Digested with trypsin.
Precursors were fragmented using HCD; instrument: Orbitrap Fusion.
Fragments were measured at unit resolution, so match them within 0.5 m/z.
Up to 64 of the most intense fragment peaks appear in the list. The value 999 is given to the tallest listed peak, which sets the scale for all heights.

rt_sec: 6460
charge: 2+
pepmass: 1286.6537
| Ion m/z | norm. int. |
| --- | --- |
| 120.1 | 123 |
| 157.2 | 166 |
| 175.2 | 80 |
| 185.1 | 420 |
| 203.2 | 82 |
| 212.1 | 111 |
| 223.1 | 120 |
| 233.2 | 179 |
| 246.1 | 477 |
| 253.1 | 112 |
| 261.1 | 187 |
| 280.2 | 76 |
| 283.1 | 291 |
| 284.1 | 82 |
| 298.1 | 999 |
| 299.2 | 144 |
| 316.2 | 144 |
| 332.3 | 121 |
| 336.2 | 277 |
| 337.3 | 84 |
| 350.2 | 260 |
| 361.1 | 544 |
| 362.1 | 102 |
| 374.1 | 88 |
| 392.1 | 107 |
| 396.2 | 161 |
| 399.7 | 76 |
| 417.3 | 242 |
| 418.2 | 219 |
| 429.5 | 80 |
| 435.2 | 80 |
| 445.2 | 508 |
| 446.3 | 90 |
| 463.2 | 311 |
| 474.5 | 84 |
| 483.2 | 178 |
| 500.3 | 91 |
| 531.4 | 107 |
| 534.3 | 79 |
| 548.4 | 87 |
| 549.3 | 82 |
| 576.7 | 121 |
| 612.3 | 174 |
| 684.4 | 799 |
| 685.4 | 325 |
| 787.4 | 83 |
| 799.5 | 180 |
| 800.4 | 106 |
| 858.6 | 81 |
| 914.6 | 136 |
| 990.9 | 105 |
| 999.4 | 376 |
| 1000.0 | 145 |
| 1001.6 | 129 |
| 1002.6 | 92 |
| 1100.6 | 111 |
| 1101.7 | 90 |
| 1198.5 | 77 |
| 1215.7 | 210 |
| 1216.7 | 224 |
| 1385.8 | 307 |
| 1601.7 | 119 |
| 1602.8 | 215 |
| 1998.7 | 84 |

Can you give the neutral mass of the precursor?
The neutral mass is 2571.293 Da, from (m/z − 1.00728) × 2.

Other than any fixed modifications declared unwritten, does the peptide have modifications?
None to report.

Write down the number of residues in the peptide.
Peptide length = 24 residues.

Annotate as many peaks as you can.
120.1 immonium F; 157.2 a2 or y1-H2O; 175.2 y1; 185.1 b2; 246.1 y2; 280.2 b3-H2O; 298.1 b3; 361.1 y3; 362.1 y3 isotope; 417.3 a4; 445.2 b4; 446.3 b4 isotope; 474.5 y4; 548.4 a5; 684.4 y6; 685.4 y6 isotope; 787.4 b7; 799.5 y7; 800.4 y7 isotope; 914.6 y8; 999.4 y19 2+; 1001.6 y9; 1002.6 y9 isotope; 1100.6 y10; 1101.7 y10 isotope; 1198.5 y11-NH3; 1215.7 y11; 1216.7 a12; 1385.8 y13; 1601.7 y15

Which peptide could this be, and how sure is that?
ALLFMPNALTDGIDVSDDPLIDAR (confident)

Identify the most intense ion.
The annotation at m/z 298.1 is b3, which stands for the first 3 residues (ALL), charge 1+.

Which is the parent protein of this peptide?
Catalase-related peroxidase (KEC54_13030, A0AAX3WPH9), residues 294 to 317; the same sequence is also encoded elsewhere (other genes: 2).

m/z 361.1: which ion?
m/z 361.1: y3, the last 3 residues (DAR), charge 1+.

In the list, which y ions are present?
y1, y2, y3, y4, y6, y7, y8, y9, y10, y11, y13, y15 and y19.